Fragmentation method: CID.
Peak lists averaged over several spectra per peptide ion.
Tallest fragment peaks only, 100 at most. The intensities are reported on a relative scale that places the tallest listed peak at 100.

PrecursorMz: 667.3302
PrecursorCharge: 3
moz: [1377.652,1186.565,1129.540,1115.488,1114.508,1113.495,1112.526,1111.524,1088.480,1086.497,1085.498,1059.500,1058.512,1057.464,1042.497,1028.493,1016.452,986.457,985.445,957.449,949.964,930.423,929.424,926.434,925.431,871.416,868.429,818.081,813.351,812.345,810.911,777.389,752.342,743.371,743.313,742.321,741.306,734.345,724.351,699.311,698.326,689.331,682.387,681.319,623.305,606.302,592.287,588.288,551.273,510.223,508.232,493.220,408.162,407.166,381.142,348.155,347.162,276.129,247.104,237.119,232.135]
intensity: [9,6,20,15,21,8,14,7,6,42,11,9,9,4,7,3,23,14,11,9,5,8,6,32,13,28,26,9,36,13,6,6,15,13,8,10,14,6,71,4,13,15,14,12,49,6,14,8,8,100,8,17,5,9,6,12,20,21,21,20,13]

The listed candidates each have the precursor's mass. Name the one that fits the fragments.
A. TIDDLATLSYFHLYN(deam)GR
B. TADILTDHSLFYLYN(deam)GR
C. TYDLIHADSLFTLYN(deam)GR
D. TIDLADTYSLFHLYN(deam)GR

Result: C, TYDLIHADSLFTLYN(deam)GR. The number of matched b and y ions is 7 for A, 7 for B, 18 for C and 7 for D.

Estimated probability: 99%
What each peak is: y2 = 232.135, a2 = 237.119, b2-18 = 247.104, y3 = 347.162, b4 = 493.220, y4 = 510.223, b5-18 = 588.288, b5 = 606.302, y5 = 623.305, b12(2+) = 689.331, y6 = 724.351, b6 = 743.371, y14(2+) = 810.911, y15(2+) = 868.429, y7 = 871.416, b8 = 929.424, y16(2+) = 949.964, b9 = 1016.452, b10-18 = 1111.524, b10 = 1129.540, y10 = 1186.565, b12 = 1377.652